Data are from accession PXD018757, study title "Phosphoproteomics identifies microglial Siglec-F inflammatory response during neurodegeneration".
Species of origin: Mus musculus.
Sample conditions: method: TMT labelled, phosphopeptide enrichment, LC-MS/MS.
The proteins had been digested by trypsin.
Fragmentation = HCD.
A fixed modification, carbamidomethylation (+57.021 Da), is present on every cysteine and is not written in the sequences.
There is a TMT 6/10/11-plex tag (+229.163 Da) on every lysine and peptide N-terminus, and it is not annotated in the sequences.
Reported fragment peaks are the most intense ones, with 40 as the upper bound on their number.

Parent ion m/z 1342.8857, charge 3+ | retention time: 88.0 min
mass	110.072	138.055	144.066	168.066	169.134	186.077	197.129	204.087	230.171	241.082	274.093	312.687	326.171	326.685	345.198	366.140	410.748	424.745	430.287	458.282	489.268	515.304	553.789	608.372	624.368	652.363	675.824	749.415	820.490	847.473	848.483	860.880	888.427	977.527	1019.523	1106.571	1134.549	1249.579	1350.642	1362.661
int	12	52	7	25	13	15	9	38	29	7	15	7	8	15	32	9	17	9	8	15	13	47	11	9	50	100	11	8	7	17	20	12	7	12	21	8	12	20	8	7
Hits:
1) DLGHPVEEEDES[Phospho]GDQEDDDDEIDDGDKDQDI (confidence 0.99)
PTMs: phosphorylation on S12
Elemental formula: C153[13C]8H243N38[15N]2O78P
Intensity explained: 72%
Bond coverage: 14 of 30
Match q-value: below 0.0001
Protein's organism: Mus musculus
Observed mass: 4025.635 Da
Residues the ladder does not order: E9-D10, E11-E21, G25-D26, K27-I31
Fragment assignments:
110.072	imm. H
169.134	internal-PV-28
197.129	internal-PV
230.171	tag ion
326.171	internal-PVE
326.685	b4^2
345.198	b1
424.745	b6^2
430.287	a2
458.282	b2
489.268	b7^2
515.304	b3
553.789	b8^2
624.368	a4
652.363	b4
675.824	b10^2
749.415	b5
820.490	a6
847.473	y5
848.483	b6
860.880	b14-98^2
977.527	b7
1019.523	y7
1106.571	b8
1134.549	y8
1249.579	y9
1350.642	b10
1362.661	y10